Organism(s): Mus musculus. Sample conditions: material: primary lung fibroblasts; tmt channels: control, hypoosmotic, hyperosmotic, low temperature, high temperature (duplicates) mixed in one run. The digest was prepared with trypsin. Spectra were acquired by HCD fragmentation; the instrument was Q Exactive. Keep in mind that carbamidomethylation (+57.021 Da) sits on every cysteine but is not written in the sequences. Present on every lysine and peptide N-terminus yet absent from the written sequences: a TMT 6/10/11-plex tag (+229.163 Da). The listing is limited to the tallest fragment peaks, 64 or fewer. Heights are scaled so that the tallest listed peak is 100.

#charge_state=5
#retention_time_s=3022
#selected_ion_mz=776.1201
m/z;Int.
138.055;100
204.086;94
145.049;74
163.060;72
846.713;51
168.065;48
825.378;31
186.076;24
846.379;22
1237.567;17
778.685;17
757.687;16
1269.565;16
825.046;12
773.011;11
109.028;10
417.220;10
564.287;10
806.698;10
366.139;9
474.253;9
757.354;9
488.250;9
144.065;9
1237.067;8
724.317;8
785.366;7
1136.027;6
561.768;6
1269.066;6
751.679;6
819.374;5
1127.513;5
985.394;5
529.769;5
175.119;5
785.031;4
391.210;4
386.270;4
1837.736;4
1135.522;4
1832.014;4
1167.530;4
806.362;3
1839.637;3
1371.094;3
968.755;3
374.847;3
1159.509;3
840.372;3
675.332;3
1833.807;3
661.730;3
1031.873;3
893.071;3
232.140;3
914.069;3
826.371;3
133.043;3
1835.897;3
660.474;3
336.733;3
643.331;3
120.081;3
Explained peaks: 175.119 (y(1) +R); 232.140 (y(2) +G); 417.220 (y(4) +GQ); 564.287 (y(5) +F); 724.317 (y(6) +C); 985.394 (y(8) +CT); 386.270 (b(1) +R); 391.210 (b(4)++ +HEE); 488.250 (b(6)++ +GH); 561.768 (b(7)++ +M[Oxidation]); 374.847 (b(7)+++); 675.332 (b(9)++ +LN); 138.055 (oxonium HexNAc fragment); 144.065 (oxonium HexNAc fragment); 168.065 (oxonium HexNAc-2H2O); 186.076 (oxonium HexNAc-H2O); 204.086 (oxonium HexNAc); 366.139 (oxonium HexHexNAc); 778.685 (Y0+++); 846.379 (Y1+++); 914.069 (Y2+++); 1167.530 (Y0++); 1269.066 (Y1++); 120.081 (immonium F); 133.043 (immonium C(cam)); 846.713 (Y1+++ isotope); 1269.565 (Y1++ isotope)
Match: RHEEGHM[Oxidation]LN[Glycan:HexNAc2Hex7]CTCFGQGR isolated at M+2 - very likely
PTMs: oxidation on M7 and an N-glycan of composition HexNAc2Hex7 on N9 | Calculated mass: 3873.5700 Da | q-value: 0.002 | From protein: Fibronectin (Fn1, P11276) | Taxon: Mus musculus | Neutral mass: 3875.564 Da (M+2 peak)